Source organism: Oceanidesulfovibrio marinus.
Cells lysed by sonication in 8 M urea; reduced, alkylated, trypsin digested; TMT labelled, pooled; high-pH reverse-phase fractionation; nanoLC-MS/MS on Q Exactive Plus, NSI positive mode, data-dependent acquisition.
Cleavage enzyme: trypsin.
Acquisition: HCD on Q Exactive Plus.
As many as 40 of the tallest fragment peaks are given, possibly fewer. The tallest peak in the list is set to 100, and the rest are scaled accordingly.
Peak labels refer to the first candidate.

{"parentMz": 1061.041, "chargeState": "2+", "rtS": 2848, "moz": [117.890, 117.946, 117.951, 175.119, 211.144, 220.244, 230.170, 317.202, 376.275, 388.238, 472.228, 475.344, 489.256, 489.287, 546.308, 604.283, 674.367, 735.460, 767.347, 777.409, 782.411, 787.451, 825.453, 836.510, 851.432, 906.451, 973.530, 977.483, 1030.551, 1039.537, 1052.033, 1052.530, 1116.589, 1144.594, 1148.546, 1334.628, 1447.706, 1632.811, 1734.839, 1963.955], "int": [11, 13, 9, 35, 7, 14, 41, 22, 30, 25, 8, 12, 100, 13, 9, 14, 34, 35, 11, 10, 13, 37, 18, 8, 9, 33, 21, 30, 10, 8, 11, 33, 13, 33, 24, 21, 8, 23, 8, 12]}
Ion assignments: 175.119 y1 +R, 489.256 y3 +WQ, 604.283 y4 +D, 767.347 y5 +Y, 977.483 y7 +PI, 1148.546 y9 +GN, 1334.628 y10 +W, 1447.706 y11 +L, 317.202 b1 +(tmt)-S, 388.238 b2 +A, 489.287 b3 +T, 546.308 b4 +G, 674.367 b5 +Q, 787.451 b6 +L, 973.530 b7 +W, 1030.551 b8 +G, 1144.594 b9 +N, 1632.811 b13, 472.228 y3-NH3, 1052.033 p-H2O(2+), 1052.530 p-NH3(2+), 211.144 internal PI, 230.170 tag ion
Putative IDs: {"(tmt)-SATGQLWGNPIYDWQR": 0.99}
Modified residues: a TMT 6/10/11-plex tag on the N-terminus
Explained intensity: 69%
Bonds covered: 13 of 15
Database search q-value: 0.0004
Observed mass: 2120.067 Da
Specificity: one end was not made by the enzyme